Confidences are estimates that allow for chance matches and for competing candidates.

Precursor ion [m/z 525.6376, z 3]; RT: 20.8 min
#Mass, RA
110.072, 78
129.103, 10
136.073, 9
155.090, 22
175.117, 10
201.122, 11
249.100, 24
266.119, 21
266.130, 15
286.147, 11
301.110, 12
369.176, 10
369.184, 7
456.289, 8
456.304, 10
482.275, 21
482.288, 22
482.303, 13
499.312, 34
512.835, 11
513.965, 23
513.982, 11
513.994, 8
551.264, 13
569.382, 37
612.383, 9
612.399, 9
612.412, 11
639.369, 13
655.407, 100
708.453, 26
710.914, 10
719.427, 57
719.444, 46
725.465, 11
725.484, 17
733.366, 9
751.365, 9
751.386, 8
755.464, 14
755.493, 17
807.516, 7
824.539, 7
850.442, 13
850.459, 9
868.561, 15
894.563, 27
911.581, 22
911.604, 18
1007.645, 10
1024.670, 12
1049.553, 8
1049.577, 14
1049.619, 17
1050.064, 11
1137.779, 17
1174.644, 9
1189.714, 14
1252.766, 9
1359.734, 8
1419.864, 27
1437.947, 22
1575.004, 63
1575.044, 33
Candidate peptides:
1. HQGDILSVIIPRAR 90%
Modifications: none
Formula: C69H119N23O19
Precursor mass error: -9.1 ppm
Matched intensity: 57%
Cleavages seen: 11 of 13
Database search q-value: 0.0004
Protein: Tumor necrosis factor ligand superfamily member 13 (TNFSF13, O75888)
Location: 220-233
Taxon: Homo sapiens
Precursor neutral mass: 1573.891 Da
Residues whose order the peaks leave open: P11-A13
Annotation: imm H at 110.07, y_1 at 175.12, internal LS at 201.12, b_2-NH3 at 249.10, b_2 at 266.13, internal QGD at 301.11, y_8++ at 456.29, b_9++ at 482.28, y_4-NH3 at 482.29, y_4 at 499.31, y_9++ at 512.84, b_5 at 551.26, y_10++ at 569.38, y_5 at 612.40, y_12++ at 655.41, y_6-NH3 at 708.45, y_13-NH3++ at 710.91, y_13++ at 719.43, y_6 at 725.48, b_7-H2O at 733.37, b_7 at 751.37, y_7-NH3 at 807.52, y_7 at 824.54, b_8 at 850.44, y_8-NH3 at 894.56, y_8 at 911.58, y_9-NH3 at 1007.65, y_9 at 1024.67, y_10 at 1137.78, y_11 at 1252.77, y_13-H2O at 1419.86

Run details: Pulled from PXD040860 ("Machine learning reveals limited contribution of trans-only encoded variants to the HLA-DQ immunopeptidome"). Organism of origin: Homo sapiens. Conditions of this sample: run type: fraction series; strain: IHW09060; material: HLA-homozygous B lymphoblastoid cells; medium: RPMI with 15% fetal bovine serum and sodium pyruvate; extract: HLA-DQ-bound peptides (SPVL3 antibody affinity eluate); fraction: RP-HPLC fraction 23. Peptides analyzed as is, no protease digest. Instrument of acquisition: TripleTOF 5600.